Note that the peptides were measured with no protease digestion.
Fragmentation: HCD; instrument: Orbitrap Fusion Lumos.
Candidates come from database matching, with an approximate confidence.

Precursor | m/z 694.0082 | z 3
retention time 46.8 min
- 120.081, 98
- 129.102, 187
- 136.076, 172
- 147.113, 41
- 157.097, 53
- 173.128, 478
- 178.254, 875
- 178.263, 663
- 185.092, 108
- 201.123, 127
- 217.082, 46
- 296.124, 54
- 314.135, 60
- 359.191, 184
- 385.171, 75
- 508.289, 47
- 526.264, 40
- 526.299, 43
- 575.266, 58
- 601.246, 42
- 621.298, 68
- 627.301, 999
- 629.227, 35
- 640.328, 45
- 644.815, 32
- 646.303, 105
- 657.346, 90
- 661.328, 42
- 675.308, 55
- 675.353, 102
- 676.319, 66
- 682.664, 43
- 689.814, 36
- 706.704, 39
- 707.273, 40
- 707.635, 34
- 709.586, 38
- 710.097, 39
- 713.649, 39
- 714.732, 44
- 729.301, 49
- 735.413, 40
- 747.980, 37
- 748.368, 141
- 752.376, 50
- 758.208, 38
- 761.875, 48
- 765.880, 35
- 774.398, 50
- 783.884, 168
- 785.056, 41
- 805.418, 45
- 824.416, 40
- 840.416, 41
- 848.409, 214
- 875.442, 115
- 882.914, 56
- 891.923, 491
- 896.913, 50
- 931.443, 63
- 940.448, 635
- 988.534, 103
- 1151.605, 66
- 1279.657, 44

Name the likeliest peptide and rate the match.
SLPSEASEQYLTKASEPDK
Match probability: 99%

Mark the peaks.
ion	m/z
y1	147.113
y3	359.191
y5	575.266
y6	646.303
y7	774.398
y8	875.442
y9	988.534
y11	1279.657
y11^2	640.328
y13^2	748.368
y14^2	783.884
y15^2	848.409
y16^2	891.923
y17^2	940.448
y17^3	627.301
b2	201.123
y1-H2O	129.102
y16-H2O^2	882.914
y17-H2O^2	931.443
a2	173.128
internal-PS-CO	157.097
internal-PS	185.092
internal-SE	217.082
internal-PSE-H2O	296.124
internal-PSE	314.135
internal-PSEA	385.171
internal-PSEASE	601.246
imm(Y)	136.076